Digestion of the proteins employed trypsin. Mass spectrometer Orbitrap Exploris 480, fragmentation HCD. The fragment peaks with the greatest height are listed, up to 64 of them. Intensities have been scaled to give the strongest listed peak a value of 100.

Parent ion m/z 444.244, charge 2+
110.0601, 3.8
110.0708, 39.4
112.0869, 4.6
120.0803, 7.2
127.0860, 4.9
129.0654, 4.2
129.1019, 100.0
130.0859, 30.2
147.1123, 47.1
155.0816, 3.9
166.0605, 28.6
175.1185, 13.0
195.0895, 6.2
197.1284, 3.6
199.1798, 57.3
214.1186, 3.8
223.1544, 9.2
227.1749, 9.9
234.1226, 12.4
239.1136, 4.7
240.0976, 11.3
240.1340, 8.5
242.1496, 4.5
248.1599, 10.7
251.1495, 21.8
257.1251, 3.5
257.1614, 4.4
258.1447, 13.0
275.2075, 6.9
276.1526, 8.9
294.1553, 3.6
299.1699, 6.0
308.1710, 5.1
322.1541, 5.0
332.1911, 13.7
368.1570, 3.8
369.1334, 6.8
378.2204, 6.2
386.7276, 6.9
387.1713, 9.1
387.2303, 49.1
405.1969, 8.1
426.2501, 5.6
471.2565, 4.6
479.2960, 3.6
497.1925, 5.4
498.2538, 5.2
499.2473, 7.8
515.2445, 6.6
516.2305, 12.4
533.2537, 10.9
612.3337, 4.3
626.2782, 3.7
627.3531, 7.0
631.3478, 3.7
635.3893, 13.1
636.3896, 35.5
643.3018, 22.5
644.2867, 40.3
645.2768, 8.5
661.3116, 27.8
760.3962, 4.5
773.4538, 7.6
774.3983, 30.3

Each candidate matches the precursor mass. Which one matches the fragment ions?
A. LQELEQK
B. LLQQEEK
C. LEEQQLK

Answer: B, LLQQEEK.

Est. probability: 99%
Interpreted peaks:
129.1019 y1-H2O
199.1798 a2
147.1123 y1
644.2867 y5-NH3
774.3983 y6
130.0859 y1-NH3
661.3116 y5
643.3018 y5-H2O
258.1447 y2-H2O
516.2305 y4-NH3
533.2537 y4
227.1749 b2
276.1526 y2
405.1969 y3
499.2473 int LQQE
515.2445 y4-H2O
322.1541 y5-H2O²⁺
612.3337 b5